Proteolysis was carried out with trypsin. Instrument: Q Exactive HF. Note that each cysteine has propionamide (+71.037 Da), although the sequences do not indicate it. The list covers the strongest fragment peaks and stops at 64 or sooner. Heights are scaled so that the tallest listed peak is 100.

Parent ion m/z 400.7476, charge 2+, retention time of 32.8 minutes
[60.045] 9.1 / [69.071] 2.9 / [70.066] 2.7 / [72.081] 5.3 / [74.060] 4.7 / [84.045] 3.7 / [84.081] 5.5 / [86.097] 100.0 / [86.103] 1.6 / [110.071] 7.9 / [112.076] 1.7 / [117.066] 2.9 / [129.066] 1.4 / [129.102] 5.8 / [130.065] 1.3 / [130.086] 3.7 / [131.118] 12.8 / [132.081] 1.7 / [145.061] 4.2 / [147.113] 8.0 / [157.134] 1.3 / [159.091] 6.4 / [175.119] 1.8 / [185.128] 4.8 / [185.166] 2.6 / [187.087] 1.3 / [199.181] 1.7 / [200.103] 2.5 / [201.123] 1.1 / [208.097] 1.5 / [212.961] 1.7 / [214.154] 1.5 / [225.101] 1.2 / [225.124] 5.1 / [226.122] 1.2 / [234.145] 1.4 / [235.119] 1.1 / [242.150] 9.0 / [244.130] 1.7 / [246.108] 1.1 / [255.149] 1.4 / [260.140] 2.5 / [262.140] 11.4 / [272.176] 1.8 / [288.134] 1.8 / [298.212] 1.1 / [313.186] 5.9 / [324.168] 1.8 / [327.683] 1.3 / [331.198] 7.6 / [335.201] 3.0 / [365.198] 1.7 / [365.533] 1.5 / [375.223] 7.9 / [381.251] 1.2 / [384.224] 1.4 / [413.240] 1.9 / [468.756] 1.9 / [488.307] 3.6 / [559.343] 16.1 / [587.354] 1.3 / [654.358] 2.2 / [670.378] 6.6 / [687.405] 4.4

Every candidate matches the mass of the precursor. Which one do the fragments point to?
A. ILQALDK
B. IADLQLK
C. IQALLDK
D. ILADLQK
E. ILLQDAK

(C)
b and y ion matches: 4 for A, 4 for B, 8 for C, 4 for D and 2 for E.

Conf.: 99%
Peaks accounted for: 84.045 (Q-NH3 immonium); 84.081 (K-NH3 immonium); 86.097 (L/I immonium); 129.102 (y1-H2O); 130.086 (y1-NH3); 147.113 (y1); 157.134 (internal-AL-CO); 185.128 (internal-AL); 200.103 (internal-QA); 214.154 (a2); 225.124 (b2-NH3); 242.150 (b2); 244.130 (y2-H2O); 262.140 (y2); 298.212 (internal-ALL); 313.186 (b3); 335.201 (y6-H2O^2); 375.223 (y3); 413.240 (internal-ALLD); 488.307 (y4); 559.343 (y5); 670.378 (y6-NH3); 687.405 (y6)